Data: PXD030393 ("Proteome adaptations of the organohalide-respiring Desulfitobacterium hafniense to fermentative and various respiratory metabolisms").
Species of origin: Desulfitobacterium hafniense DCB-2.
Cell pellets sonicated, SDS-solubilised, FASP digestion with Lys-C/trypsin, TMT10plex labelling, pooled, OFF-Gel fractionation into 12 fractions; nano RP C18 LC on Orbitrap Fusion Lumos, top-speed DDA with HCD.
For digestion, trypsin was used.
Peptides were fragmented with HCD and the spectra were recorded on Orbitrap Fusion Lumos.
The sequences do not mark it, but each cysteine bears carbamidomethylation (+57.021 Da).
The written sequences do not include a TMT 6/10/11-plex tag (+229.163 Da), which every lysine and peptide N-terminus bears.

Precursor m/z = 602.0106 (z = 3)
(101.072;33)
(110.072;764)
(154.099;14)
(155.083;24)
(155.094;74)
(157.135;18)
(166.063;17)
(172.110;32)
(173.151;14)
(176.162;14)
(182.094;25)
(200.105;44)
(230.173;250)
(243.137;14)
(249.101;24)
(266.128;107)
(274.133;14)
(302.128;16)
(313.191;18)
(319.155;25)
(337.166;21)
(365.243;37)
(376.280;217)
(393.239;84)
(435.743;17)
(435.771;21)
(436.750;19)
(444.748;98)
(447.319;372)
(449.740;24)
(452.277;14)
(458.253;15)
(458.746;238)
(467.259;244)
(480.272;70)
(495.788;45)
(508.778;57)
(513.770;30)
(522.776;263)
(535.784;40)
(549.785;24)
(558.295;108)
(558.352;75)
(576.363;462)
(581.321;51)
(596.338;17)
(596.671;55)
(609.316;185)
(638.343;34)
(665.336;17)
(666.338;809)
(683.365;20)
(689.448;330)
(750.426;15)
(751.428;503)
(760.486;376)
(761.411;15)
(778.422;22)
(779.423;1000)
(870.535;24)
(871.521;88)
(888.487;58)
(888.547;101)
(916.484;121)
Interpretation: YSEGLHQAIEAK - firm, 99%
Molecular formula: C75[13C]8H132N18[15N]2O24; Cleavages seen: 11 of 11; Source protein: Protein translocase subunit SecA (secA, Q24MT3); Species: Desulfitobacterium hafniense; Measured neutral mass: 1803.010 Da; Order taken from the database: none
Fragment annotation:
779.423 → b5
666.338 → b4
110.072 → immonium H
751.428 → a5
576.363 → y3
760.486 → y5
447.319 → y2
689.448 → y4
522.776 → b7^2+
230.173 → cleaved tag
458.746 → b6^2+
376.280 → y1
609.316 → b3
916.484 → b6
558.295 → b8^2+
266.128 → int(HQ)
888.547 → y6
871.521 → y6-NH3
393.239 → b1
558.352 → y3-H2O
480.272 → b2
888.487 → a6
581.321 → a3
200.105 → int(QA)
365.243 → a1
638.343 → a4
101.072 → immonium Q
172.110 → int(QA-CO)
513.770 → b7-H2O^2+
449.740 → b6-H2O^2+
549.785 → b8-NH3^2+
870.535 → y6-H2O
337.166 → int(HQA)
435.771 → y6-H2O^2+
313.191 → int(QAI)
596.338 → prec-NH3^3+
761.411 → b5-H2O
452.277 → a2
243.137 → int(IE)